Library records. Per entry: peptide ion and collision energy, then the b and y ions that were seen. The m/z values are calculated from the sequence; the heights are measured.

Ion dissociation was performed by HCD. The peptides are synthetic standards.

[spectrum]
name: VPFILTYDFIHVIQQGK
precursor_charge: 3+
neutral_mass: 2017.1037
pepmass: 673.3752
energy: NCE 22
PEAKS
197.128=40.0% (b2)
457.281=20.0% (b4)
724.880=60.0% (y12++)
781.422=100.0% (y13++)
837.964=40.0% (y14++)
911.499=60.0% (y15++)

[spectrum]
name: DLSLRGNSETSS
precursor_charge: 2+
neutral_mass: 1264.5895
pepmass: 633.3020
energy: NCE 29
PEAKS
106.050=14.0% (y1)
193.082=93.0% (y2)
229.118=38.0% (b2)
294.130=22.0% (y3)
316.150=14.0% (b3)
422.220=5.0% (b8++)
429.234=2.0% (b4)
486.741=9.0% (b9++)
519.247=10.0% (y10++)
537.265=22.0% (b10++)
580.781=4.0% (b11++)
585.336=19.0% (b5)
642.357=3.0% (b6)
756.400=23.0% (b7)
837.370=10.0% (y8)
843.432=26.0% (b8)
950.454=9.0% (y9)
972.474=100.0% (b9)
1037.486=32.0% (y10)
1073.522=66.0% (b10)
1160.554=4.0% (b11)

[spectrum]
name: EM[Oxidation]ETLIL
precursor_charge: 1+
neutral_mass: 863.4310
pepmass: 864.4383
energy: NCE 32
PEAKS
245.186=10.4% (y2)
277.085=100.0% (b2)
406.128=50.0% (b3)
507.176=58.3% (b4)
620.260=50.0% (b5)
733.344=10.4% (b6)

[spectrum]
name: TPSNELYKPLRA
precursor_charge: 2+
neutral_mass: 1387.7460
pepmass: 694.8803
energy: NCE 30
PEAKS
199.108=18.6% (b2)
286.140=100.0% (b3)
400.183=10.5% (b4)
456.293=64.0% (y4)
529.225=15.1% (b5)
552.314=12.8% (y9++)
584.388=31.4% (y5)
595.830=29.1% (y10++)
642.309=14.0% (b6)
644.356=72.1% (y11++)
650.356=7.0% (b11++)
747.451=48.8% (y6)
805.373=5.8% (b7)
860.535=27.9% (y7)
933.468=5.8% (b8)
989.578=12.8% (y8)
1103.621=8.1% (y9)
1190.653=25.6% (y10)

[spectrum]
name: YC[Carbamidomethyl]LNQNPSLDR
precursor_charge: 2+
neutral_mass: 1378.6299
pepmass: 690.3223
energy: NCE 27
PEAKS
175.119=15.0% (y1)
290.146=9.0% (y2)
324.101=78.0% (b2)
403.230=9.0% (y3)
437.185=24.0% (b3)
490.262=10.0% (y4)
551.228=12.0% (b4)
587.315=88.0% (y5)
608.791=25.0% (y10++)
679.287=7.0% (b5)
701.358=45.0% (y6)
793.330=14.0% (b6)
829.416=24.0% (y7)
943.459=64.0% (y8)
1056.543=100.0% (y9)

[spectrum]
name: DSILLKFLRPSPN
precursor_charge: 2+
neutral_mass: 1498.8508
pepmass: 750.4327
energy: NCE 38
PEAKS
203.066=24.4% (b2)
230.114=37.8% (y2)
316.150=100.0% (b3)
317.146=14.6% (y3)
414.198=8.5% (y4)
429.234=34.2% (b4)
479.777=9.8% (y8++)
536.319=6.1% (y9++)
542.318=6.1% (b5)
570.299=14.6% (y5)
592.861=7.3% (y10++)
683.383=20.7% (y6)
817.482=4.9% (b7)
830.452=74.4% (y7)
958.547=91.5% (y8)
1071.631=53.7% (y9)
1184.715=26.8% (y10)

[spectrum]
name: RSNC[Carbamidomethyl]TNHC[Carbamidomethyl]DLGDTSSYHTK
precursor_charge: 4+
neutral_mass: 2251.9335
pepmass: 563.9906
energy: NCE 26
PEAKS
248.160=8.6% (y2)
318.161=5.7% (y5++)
361.677=14.3% (y6++)
385.219=5.7% (y3)
412.201=22.9% (y7++)
435.685=2.9% (b7++)
469.714=2.9% (y8++)
511.205=5.7% (b13+++)
515.701=5.7% (b8++)
548.283=14.3% (y4)
554.767=2.9% (y10++)
573.214=48.6% (b9++)
629.756=25.7% (b10++)
635.315=42.8% (y5)
658.267=28.6% (b11++)
669.267=5.7% (b17+++)
692.296=2.9% (y12++)
702.950=2.9% (b18+++)
715.780=100.0% (b12++)
722.347=40.0% (y6)
733.305=2.9% (b6)
766.304=17.1% (b13++)
823.394=8.6% (y7)
938.421=2.9% (y8)
995.443=2.9% (y9)

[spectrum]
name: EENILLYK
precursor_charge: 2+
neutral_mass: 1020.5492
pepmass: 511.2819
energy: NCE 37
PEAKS
147.113=52.0% (y1)
259.092=8.0% (b2)
310.176=100.0% (y2)
373.135=5.0% (b3)
423.260=48.0% (y3)
486.219=2.0% (b4)
536.344=52.0% (y4)
649.428=10.0% (y5)
763.471=13.0% (y6)
892.514=2.0% (y7)

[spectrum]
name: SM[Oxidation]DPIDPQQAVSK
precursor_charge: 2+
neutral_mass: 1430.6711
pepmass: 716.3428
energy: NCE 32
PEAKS
147.113=3.0% (y1)
234.145=17.0% (y2)
235.075=34.0% (b2)
333.213=6.0% (y3)
350.102=45.0% (b3)
379.214=3.0% (y7++)
404.250=9.0% (y4)
447.154=4.0% (b4)
532.309=7.0% (y5)
541.796=19.0% (y10++)
560.238=4.0% (b5)
599.309=4.0% (y11++)
660.367=2.0% (y6)
675.265=6.0% (b6)
757.420=100.0% (y7)
872.447=36.0% (y8)
985.531=10.0% (y9)
1082.584=57.0% (y10)
1099.472=2.0% (b10)
1197.611=27.0% (y11)

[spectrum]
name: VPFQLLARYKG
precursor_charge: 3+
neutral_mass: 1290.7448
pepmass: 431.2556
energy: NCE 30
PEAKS
197.128=14.6% (b2)
204.134=10.4% (y2)
262.153=2.1% (y4++)
297.672=2.1% (y5++)
354.214=6.2% (y6++)
367.198=4.2% (y3)
410.756=14.6% (y7++)
472.255=2.1% (b4)
474.785=31.3% (y8++)
523.299=14.6% (y4)
548.319=100.0% (y9++)
594.336=64.6% (y5)
596.846=56.3% (y10++)
707.420=77.1% (y6)
820.504=95.8% (y7)
948.562=39.6% (y8)
1095.631=12.5% (y9)